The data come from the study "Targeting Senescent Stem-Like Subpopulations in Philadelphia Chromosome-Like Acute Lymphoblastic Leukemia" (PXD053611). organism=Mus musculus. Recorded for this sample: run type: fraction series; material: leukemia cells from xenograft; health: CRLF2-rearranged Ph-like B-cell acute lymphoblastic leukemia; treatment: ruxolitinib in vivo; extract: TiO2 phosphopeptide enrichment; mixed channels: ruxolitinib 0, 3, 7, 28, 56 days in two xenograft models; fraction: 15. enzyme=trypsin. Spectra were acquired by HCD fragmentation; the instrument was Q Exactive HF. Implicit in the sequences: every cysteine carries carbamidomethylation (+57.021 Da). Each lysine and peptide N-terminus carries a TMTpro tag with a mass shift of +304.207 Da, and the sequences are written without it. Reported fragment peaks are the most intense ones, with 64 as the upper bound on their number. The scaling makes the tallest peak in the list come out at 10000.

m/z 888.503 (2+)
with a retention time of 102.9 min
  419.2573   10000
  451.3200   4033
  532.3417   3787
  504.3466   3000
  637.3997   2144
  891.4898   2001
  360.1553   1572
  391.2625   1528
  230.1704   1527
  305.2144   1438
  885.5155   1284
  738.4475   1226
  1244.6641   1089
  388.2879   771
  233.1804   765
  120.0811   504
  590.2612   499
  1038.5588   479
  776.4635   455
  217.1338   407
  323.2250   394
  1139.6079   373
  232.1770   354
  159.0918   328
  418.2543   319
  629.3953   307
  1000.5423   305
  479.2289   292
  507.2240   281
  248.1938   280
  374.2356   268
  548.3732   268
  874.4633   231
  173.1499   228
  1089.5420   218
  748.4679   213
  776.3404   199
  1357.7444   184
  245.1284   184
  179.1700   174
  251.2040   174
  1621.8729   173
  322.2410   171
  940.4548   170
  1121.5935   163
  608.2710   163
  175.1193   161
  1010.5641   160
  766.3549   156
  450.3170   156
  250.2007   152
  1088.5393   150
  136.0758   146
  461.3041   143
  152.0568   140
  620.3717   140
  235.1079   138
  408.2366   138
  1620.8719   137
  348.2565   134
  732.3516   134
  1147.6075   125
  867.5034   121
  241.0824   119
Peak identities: y1+ at 451.3200; y2+ at 637.3997; y3+ at 738.4475; y4+ at 885.5155; y5+ at 1000.5423; y6+ at 1147.6075; y7+ at 1244.6641; y8+ at 1357.7444; b1+ at 419.2573; b2+ at 532.3417; b3+ at 629.3953; b4+ at 776.4635; b5+ at 891.4898; b6+ at 1038.5588; b7+ at 1139.6079; y2-NH3+ at 620.3717; y4-H2O+ at 867.5034; b5-NH3+ at 874.4633; b7-H2O+ at 1121.5935; a1+ at 391.2625; a2+ at 504.3466; a4+ at 748.4679; a6+ at 1010.5641; int(PF-CO) at 217.1338; int(PF) at 245.1284; int(PFD) at 360.1553; int(PFDF) at 507.2240; int(PFDFT) at 608.2710; imm F at 120.0811; imm W at 159.0918; whole tag at 305.2144
First choice: NLPFDFTWK
Confidence in the match: 99%
Formula: C74[13C]14H128N14[15N]4O20
Monoisotopic mass: 1774.9903 Da
Cleavages seen: 8 of 8
Organism: Mus musculus
Stretches of unproven order: none